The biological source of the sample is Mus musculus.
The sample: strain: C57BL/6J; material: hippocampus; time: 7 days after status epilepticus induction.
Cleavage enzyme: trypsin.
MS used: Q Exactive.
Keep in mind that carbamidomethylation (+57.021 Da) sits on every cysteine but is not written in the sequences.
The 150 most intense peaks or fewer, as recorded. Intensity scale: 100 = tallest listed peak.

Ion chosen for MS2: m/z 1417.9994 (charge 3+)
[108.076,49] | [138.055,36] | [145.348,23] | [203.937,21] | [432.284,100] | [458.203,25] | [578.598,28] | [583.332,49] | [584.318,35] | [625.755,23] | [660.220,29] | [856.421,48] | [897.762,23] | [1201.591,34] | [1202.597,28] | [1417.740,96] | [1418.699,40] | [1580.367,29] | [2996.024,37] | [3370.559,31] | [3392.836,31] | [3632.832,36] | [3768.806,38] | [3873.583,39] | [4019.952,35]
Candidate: ISESTAQNYAHLTIAGLVGSIDNDFCGTDMTIGTDSALHR
P(correct): 0.60
Close rivals: nothing close
Neutral mass: 4250.976 Da
Fragment assignments:
- 583.33: y5
- 856.42: y8
- 1201.59: y11
- 1202.60: y11 13C